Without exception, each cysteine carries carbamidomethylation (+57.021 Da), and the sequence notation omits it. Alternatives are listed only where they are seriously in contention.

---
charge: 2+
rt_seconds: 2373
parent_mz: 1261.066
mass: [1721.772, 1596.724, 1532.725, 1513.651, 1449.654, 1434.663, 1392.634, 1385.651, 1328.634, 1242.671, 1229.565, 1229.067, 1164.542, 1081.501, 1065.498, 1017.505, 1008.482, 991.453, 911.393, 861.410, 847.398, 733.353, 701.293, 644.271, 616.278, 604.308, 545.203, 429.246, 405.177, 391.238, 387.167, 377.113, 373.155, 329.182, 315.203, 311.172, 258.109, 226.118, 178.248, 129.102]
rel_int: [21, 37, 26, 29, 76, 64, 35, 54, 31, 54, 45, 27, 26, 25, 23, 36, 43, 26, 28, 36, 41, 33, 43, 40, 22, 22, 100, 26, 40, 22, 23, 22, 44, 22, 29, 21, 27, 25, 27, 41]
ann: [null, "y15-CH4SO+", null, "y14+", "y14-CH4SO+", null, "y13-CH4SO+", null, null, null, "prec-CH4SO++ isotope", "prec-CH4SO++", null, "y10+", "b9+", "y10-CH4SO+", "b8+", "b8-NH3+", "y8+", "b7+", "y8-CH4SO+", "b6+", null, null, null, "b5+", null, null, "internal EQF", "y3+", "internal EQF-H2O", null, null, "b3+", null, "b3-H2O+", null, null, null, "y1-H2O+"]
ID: AKEQFEQFGPM(+15.99)MGLSNM(+15.99)GDMIK - 50%; else AKEQFEQFGPMM(+15.99)GLSNM(+15.99)GDMIK - 40%

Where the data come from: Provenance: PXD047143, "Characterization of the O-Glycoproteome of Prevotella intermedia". Biological source: Prevotella intermedia ATCC 25611 = DSM 20706. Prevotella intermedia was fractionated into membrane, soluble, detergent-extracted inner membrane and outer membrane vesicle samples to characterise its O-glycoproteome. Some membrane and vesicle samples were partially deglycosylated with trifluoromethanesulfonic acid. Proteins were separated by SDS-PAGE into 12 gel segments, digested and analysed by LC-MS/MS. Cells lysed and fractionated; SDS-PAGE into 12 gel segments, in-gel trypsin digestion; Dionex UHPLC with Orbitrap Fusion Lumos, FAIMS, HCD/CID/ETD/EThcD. Sample conditions: strain: ATCC 25611. Digestion was done with trypsin. The instrument used was Orbitrap Fusion Lumos.